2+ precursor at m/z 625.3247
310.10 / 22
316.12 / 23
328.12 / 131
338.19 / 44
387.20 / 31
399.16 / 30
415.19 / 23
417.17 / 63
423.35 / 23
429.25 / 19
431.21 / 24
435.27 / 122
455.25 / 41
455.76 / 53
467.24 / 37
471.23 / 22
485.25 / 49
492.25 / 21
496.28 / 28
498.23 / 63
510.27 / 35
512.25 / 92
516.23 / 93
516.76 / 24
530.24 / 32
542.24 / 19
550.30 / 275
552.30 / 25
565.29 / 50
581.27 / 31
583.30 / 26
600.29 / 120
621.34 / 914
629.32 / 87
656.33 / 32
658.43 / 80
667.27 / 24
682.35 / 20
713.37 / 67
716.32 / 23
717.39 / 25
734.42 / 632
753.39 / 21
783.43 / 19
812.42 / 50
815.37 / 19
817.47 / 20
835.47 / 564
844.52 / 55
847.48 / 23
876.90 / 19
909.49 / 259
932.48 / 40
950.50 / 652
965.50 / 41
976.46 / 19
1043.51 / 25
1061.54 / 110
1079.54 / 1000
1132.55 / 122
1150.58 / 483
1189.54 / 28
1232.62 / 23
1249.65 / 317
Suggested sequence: VAEDTLADFLR
Probability: 0.99
Molecular formula: C55H88N14O19
Calculated mass: 1248.6350 Da
Error: -0.1 ppm
Matched intensity: 72%
Bond coverage: 8 of 10
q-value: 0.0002
Ion assignments: 415.19: b4, 435.27: y3, 467.24: y8-NH3^2, 498.23: b5-H2O, 516.23: b5, 550.30: y4, 621.34: y5, 629.32: b6, 682.35: b7-H2O, 734.42: y6, 835.47: y7, 932.48: y8-H2O, 950.50: y8, 1061.54: y9-H2O, 1079.54: y9, 1150.58: y10, 1249.65: precursor

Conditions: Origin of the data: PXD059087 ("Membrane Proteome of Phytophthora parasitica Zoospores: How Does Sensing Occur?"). Source organism: Phytophthora nicotianae. Sample conditions: material: zoospore flagella membrane fraction; time: zoospore stage; medium: V8 liquid medium, then 2% water agar for 7 days, zoospores released in water; extract: membrane-enriched (Mem-PER), SDS-PAGE gel band in-gel tryptic digest. The protease here was trypsin. Instrument for these spectra: timsTOF Pro.